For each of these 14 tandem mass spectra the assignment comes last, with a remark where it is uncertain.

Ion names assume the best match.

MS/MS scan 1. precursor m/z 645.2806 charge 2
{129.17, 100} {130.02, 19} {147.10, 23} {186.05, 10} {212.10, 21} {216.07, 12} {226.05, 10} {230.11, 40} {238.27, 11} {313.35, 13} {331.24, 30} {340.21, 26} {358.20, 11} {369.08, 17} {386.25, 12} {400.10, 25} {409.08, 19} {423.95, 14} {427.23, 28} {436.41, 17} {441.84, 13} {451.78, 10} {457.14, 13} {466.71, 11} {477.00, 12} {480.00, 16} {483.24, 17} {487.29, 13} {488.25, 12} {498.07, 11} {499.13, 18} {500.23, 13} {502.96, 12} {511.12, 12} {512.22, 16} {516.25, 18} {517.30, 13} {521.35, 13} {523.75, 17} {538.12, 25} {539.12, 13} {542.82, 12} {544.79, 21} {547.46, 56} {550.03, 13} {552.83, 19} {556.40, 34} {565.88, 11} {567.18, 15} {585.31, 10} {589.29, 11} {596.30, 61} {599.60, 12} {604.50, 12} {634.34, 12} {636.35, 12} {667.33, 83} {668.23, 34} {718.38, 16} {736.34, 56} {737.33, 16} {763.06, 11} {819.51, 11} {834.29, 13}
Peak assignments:
147.10 → y1 +K
331.24 → y3 +PS
498.07 → y4 +S(ph)
230.11 → b3 +AGT
358.20 → b4 +K
400.10 → y4-H3PO4
667.33 → y7-H3PO4
834.29 → y8-H3PO4
212.10 → b3-H2O
340.21 → b4-H2O
427.23 → b5-H3PO4
129.17 → b2 or y1-H2O
596.30 → parent-H3PO4^2
636.35 → parent-H2O^2
Ranking: {"AGTKS(ph)PAVS(ph)PSK": 0.80, "AGTKS(ph)PAVSPS(ph)K": 0.15}
Localization is not certain.

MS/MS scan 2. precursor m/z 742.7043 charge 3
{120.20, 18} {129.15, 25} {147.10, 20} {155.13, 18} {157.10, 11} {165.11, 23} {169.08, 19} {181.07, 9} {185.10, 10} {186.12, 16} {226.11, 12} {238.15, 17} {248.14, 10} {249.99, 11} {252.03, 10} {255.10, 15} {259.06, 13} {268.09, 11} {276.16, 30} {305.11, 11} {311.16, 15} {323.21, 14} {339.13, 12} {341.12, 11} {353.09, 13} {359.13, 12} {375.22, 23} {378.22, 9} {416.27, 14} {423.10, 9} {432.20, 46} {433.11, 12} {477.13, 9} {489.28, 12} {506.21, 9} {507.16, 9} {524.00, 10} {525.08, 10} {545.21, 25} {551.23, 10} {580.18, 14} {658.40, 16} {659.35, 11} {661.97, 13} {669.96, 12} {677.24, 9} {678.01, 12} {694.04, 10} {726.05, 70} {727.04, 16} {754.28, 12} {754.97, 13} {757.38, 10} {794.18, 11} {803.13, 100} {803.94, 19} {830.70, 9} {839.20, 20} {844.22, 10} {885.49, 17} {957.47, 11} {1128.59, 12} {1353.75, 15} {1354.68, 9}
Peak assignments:
147.10 → y1 +K
375.22 → y3 +PM
432.20 → y4 +G
545.21 → y5 +L
658.40 → y6 +L
757.38 → y7 +V
885.49 → y9 +GA
1128.59 → y11 +DQ
1353.75 → y13 +PK
677.24 → y13^2
726.05 → y14^2 +P
754.28 → y15^2 +G
803.13 → y16^2 +P
186.12 → b2 +GQ
353.09 → b3 +S(ph)
551.23 → b5 +PT
169.08 → b2-NH3
255.10 → b3-H3PO4
1354.68 → y13 iso1
Ranking: {"GQS(ph)PTAPGPPKDQGAVLLGPMK": 0.98}

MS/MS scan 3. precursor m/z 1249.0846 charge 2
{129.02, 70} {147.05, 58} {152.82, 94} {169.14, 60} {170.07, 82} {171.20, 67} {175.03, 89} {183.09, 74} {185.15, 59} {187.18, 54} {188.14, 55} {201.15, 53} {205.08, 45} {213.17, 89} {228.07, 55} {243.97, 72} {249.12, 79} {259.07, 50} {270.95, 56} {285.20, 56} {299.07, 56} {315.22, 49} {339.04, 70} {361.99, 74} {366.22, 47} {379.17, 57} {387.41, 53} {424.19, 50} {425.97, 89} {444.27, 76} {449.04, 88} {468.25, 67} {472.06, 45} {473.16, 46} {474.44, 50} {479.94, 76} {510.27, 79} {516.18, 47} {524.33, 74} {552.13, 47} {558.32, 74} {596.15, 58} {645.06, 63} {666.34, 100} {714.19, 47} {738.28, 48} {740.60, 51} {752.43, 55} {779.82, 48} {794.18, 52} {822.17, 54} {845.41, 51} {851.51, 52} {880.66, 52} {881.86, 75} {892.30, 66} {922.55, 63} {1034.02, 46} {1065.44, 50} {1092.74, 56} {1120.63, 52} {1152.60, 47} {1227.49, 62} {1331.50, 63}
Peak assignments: no assignments
Ranking: unassigned

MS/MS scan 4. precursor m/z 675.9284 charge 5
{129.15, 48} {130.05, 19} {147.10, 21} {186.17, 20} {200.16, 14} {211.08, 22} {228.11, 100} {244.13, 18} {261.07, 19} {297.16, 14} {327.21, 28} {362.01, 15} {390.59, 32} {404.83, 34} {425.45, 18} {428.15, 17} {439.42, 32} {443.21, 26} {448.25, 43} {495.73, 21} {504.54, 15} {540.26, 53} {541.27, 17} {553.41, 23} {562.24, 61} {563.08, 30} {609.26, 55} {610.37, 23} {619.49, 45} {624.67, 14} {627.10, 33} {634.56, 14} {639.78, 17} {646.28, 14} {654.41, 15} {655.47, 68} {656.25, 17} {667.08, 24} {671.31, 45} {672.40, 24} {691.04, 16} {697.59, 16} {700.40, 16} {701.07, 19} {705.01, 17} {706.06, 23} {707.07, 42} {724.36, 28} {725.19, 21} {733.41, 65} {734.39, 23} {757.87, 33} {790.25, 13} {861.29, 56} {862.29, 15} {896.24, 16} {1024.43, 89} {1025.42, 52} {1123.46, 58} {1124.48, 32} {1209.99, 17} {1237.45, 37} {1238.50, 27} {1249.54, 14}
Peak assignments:
147.10 → y1 +K
443.21 → y4 +PAK
707.07 → y6 +PS(ph)
671.31 → b6
404.83 → b7^2 +H
448.25 → b8^2 +S
1123.46 → b10 +LD
562.24 → b10^2
627.10 → b11^2 +E
655.47 → b12^2 +G
705.01 → b13^2 +V
733.41 → b14^2 +G
1209.99 → b23^2
609.26 → y6-H3PO4
129.15 → a1 or y1-H2O
790.25 → b7-H2O or b15^2
1124.48 → b10 iso1
Ranking: {"RPSTNDHSLDEGVGLVHSNTATEHIPS(ph)PAKK isolated at M+1": 0.85, "RPSTNDHSLDEGVGLVHS(ph)NTATEHIPSPAKK isolated at M+1": 0.10}
Localization is not certain.

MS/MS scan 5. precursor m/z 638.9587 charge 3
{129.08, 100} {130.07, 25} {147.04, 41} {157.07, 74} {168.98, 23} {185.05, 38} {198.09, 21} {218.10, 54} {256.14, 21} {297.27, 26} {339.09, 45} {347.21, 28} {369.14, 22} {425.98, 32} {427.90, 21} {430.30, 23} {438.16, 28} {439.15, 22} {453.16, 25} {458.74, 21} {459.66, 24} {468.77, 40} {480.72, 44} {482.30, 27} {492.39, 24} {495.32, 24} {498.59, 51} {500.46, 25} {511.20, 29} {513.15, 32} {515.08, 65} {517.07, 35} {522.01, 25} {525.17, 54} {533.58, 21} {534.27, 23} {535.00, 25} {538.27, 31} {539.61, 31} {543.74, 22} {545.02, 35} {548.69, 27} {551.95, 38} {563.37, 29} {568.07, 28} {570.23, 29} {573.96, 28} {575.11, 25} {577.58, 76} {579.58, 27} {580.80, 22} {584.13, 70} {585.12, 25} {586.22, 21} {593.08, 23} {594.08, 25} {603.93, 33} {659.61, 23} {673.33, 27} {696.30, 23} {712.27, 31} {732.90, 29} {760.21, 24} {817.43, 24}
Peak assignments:
147.04 → y1 +K
218.10 → y2 +A
347.21 → y3 +E
515.08 → y5 +PA
185.05 → b2 +SP
256.14 → b3 +A
453.16 → b9^2
129.08 → y1-H2O
712.27 → y7-H3PO4
339.09 → b4-H3PO4
438.16 → b5-H3PO4
468.77 → b10-H3PO4^2
157.07 → a2
Ranking: {"SPAT(ph)VKSPGEAKS(ph)PAEAK": 0.75, "SPATVKS(ph)PGEAKS(ph)PAEAK": 0.15, "S(ph)PATVKSPGEAKS(ph)PAEAK": 0.10}
Localization is not certain.

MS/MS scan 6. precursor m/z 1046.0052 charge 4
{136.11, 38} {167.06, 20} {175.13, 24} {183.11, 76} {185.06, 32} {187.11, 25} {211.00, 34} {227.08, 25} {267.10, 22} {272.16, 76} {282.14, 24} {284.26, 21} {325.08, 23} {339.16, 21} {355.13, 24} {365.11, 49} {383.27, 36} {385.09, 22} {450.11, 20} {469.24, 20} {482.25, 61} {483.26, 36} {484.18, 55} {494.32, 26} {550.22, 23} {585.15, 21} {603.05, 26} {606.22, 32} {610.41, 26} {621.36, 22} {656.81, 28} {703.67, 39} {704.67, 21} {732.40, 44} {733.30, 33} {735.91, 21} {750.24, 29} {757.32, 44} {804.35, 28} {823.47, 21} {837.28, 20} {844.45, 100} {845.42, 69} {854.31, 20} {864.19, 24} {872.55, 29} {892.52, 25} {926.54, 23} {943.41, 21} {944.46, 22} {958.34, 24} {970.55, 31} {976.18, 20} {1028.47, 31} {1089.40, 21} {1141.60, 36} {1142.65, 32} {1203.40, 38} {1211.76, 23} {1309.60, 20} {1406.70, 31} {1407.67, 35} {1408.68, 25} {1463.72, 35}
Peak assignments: no assignments
Ranking: unassigned

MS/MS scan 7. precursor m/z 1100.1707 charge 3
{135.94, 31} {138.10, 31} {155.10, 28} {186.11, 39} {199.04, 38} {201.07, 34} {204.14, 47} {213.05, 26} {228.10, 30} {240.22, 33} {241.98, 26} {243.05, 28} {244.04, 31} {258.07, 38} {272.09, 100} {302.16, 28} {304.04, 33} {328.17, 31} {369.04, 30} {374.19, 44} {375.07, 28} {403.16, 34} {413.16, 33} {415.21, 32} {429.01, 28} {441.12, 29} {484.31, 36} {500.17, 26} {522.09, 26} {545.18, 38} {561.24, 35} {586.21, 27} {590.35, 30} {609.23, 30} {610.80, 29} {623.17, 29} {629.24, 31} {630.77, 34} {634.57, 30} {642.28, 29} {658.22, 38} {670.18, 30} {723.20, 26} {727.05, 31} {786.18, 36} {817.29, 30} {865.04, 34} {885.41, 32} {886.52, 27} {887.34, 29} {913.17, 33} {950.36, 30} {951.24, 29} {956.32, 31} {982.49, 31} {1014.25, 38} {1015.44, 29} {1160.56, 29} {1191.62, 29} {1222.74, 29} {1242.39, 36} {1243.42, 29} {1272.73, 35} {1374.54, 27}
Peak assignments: no assignments
Ranking: not identified

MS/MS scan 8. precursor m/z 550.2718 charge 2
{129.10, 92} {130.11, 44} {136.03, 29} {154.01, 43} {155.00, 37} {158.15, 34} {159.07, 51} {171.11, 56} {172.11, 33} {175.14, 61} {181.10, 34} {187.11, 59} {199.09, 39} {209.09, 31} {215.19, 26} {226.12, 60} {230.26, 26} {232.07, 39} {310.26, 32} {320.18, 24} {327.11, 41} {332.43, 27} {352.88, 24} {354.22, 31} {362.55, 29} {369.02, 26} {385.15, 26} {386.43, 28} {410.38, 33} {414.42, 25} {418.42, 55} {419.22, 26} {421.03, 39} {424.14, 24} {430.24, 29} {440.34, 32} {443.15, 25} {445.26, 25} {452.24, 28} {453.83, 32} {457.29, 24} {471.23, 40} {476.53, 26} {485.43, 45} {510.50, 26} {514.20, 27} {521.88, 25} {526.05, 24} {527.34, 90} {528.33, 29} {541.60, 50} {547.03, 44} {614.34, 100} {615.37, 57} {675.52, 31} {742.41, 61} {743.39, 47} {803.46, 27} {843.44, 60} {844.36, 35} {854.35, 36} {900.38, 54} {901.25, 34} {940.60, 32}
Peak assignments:
175.14 → y1 +R
614.34 → y4 +EET(ph)
742.41 → y5 +K
940.60 → y7 +VV
159.07 → b2 +GT
230.26 → a3
485.43 → b5 or y3
Ranking: {"GTVVKEET(ph)R isolated at M+1": 0.95}

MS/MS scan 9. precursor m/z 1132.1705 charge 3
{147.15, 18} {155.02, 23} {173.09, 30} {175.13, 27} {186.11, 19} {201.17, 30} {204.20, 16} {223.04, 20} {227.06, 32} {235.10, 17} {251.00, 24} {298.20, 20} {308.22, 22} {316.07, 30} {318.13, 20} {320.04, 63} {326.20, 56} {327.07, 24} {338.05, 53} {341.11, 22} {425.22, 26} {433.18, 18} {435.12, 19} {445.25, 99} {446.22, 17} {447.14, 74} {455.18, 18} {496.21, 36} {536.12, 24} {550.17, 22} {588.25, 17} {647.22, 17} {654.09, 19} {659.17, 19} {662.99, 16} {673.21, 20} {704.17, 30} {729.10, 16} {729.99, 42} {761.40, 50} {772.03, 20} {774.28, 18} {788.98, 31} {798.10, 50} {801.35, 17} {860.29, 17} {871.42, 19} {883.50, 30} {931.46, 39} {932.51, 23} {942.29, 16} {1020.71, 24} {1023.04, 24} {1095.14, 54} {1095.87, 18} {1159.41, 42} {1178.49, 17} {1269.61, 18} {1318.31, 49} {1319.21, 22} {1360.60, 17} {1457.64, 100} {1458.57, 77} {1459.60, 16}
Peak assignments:
175.13 → y1 +R
445.25 → y4 +GNV
647.22 → y6 +SD
761.40 → y8 +GG
860.29 → y9 +V
931.46 → y10 +A
1360.60 → y15
1457.64 → y16 +P
798.10 → y17^2 +H
1095.14 → y23^2
1159.41 → y24^2 +E
1269.61 → y26^2 +GY
1318.31 → y27^2 +P
251.00 → b2 +CF
320.04 → b3-H3PO4
433.18 → b4-H3PO4
223.04 → a2
446.22 → y4 iso1
1458.57 → y16 iso1
Ranking: {"CFS(ph)IDNPGYEPEVVAVHPGGDTVAVGGSDGNVR": 0.55, "CFSIDNPGY(ph)EPEVVAVHPGGDTVAVGGSDGNVR": 0.45}
Localization is not certain.

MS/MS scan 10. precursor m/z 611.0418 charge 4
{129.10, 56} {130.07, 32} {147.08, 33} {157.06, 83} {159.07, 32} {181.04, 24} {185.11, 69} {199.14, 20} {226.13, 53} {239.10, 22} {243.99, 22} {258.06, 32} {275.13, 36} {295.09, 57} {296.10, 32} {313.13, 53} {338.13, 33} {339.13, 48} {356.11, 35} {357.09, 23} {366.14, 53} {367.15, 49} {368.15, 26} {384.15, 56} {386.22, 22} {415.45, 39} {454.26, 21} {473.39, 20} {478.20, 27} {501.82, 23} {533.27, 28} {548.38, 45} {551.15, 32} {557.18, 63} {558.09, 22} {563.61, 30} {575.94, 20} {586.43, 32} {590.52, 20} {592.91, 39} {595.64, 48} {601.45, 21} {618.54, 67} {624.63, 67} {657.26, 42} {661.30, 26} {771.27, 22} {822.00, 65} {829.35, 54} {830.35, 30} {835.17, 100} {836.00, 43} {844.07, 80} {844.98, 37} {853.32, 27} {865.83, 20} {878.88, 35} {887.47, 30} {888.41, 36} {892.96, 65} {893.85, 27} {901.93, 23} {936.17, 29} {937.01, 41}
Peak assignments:
147.08 → y1 +K
275.13 → y2 +Q
533.27 → y4 +EE
829.35 → y7 +PAK
563.61 → y14^3
892.96 → y15^2 +P
243.99 → b2 +EN
473.39 → b5 +SAA
657.26 → b7 +PS
129.10 → y1-H2O
386.22 → y3-H2O
661.30 → y5 or y11^2
936.17 → y17-H3PO4^2 or y16^2
586.43 → parent-H3PO4^4
830.35 → y7 iso1
Ranking: {"ENSAAPSPIRPHSTS(ph)PAKEEQK": 0.65, "ENSAAPSPIRPHST(ph)SPAKEEQK": 0.15, "ENSAAPSPIRPHS(ph)TSPAKEEQK": 0.15}
Localization is not certain.

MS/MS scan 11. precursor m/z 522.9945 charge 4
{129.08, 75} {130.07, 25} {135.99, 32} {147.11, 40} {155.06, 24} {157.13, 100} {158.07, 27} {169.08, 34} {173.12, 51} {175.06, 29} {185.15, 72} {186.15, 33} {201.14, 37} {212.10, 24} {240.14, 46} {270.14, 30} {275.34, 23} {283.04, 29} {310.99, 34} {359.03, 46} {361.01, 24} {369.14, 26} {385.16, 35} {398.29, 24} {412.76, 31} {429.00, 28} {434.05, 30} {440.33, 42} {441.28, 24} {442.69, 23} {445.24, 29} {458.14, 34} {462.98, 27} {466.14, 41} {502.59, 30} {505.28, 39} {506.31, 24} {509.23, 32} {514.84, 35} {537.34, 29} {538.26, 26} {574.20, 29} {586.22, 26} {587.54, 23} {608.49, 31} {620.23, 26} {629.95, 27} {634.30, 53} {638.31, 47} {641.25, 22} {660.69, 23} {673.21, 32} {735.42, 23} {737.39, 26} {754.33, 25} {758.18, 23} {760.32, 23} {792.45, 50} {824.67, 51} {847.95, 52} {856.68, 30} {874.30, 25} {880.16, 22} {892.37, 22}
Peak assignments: no assignments
Ranking: no peptide assigned

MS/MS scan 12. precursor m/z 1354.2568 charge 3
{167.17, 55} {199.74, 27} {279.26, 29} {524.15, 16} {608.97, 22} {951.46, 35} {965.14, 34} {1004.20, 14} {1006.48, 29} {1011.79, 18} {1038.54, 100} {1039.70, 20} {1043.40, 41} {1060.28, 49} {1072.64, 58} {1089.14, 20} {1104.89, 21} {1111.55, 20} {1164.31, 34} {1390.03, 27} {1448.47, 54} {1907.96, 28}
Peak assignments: no assignments
Ranking: no peptide assigned

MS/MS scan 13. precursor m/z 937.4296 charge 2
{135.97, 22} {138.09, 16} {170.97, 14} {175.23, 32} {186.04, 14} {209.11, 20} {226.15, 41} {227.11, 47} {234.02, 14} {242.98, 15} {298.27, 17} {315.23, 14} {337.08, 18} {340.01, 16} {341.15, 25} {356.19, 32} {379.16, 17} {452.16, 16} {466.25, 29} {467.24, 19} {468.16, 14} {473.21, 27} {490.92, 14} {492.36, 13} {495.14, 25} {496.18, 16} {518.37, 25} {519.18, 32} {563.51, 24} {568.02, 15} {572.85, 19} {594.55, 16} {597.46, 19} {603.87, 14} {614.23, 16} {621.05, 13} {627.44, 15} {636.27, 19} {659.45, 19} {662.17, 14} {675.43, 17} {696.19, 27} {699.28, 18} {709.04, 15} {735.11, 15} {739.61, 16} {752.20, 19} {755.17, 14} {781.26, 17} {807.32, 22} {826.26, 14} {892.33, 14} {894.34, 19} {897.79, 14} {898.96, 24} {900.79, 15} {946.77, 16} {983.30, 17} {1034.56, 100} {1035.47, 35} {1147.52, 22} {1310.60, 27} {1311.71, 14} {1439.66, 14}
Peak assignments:
175.23 → y1 +R
379.16 → y3 +TC
636.27 → y6 +GLS
1034.56 → y10
1147.52 → y11 +I
226.15 → b2 +KP
209.11 → b2-NH3
699.28 → a5
466.25 → y4 or b4-H2O
1035.47 → y10 iso1
Ranking: {"KPEEY(ph)IGQNVGLSTCR": 0.98}

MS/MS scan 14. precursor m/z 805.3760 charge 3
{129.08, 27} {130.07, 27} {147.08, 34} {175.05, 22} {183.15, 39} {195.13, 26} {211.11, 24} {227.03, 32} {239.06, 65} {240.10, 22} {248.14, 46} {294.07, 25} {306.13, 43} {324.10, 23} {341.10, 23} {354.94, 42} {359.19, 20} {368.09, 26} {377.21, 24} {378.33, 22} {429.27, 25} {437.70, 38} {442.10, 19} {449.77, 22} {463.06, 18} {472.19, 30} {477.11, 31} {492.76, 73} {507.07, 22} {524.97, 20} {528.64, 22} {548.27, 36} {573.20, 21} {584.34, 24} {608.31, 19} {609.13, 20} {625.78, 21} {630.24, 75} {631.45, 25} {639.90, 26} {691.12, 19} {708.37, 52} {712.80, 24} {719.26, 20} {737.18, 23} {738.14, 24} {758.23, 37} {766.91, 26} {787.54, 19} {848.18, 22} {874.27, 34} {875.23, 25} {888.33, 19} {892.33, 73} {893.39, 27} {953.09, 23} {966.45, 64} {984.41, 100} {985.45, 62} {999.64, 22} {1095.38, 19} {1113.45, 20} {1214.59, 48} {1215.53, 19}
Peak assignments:
147.08 → y1 +K
248.14 → y2 +T
377.21 → y3 +E
573.20 → y5 +PV
630.24 → y6 +G
758.23 → y7 +K
984.41 → y9 +PE
492.76 → y9^2
1113.45 → y10 +E
1214.59 → y11 +T
608.31 → y11^2
712.80 → y13^2 +PL
239.06 → b2 +HT
368.09 → b3 +E
708.37 → b6 +PNE
354.94 → b6^2
129.08 → y1-H2O
130.07 → y1-NH3
359.19 → y3-H2O
892.33 → b8-H3PO4
211.11 → a2
966.45 → y9-H2O or y17-H2O^2
893.39 → b8-H3PO4 iso1
985.45 → y9 iso1
1215.53 → y11 iso1
Ranking: {"HTEPNETT(ph)PLTEPEKGPVETK": 0.65, "HTEPNET(ph)TPLTEPEKGPVETK": 0.35}
Localization is not certain.

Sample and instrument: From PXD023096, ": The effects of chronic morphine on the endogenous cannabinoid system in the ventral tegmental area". Species sampled: Rattus norvegicus. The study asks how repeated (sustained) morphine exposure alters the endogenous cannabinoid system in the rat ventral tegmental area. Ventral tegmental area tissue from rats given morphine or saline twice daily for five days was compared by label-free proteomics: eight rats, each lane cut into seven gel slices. For these measurements the instrument was Orbitrap Fusion Lumos. MS2 resolution: low (0.5 m/z tolerance).